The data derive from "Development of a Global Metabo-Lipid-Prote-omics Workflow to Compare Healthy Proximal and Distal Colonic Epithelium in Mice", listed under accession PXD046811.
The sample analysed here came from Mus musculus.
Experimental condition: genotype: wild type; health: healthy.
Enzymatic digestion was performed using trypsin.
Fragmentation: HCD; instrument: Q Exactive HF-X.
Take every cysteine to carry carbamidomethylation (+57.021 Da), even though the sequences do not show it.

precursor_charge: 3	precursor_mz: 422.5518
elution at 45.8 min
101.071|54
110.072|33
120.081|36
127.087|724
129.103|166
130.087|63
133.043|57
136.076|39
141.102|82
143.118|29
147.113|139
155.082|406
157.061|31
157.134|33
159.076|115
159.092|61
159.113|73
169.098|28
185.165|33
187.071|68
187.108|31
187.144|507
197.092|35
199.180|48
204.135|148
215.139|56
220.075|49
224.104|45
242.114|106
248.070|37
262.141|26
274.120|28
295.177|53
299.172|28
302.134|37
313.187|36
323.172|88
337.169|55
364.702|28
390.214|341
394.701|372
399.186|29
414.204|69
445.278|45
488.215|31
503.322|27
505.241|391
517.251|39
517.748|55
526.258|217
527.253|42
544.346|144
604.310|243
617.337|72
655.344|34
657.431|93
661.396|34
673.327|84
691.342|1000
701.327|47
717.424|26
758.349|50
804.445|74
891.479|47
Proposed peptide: TICSSVDKLDK
Confidence: 0.99
Mods: only the fixed ones
Formula: C52H92N14O20S
Error: +0.2 ppm
From protein: Histidine--tRNA ligase, cytoplasmic (Hars1, Q61035)
Location: 233-243
Organism: Mus musculus
Marked peaks:
y1: 147.113
y2: 262.141
y4: 503.322
y6: 717.424
y7: 804.445
y8: 891.479
y9++: 526.258
b2: 215.139
y1-H2O: 129.103
y1-NH3: 130.087
y9-H2O++: 517.251
y9-NH3++: 517.748
a2: 187.144
Imm-C(cam): 133.043
Probably co-isolated: GPSVDWGK, 2+, precursor 423.21. Ions: b2 155.082, y2 204.135, b3 242.114, y3 390.214, y4 505.241, y5 604.310, y6 691.342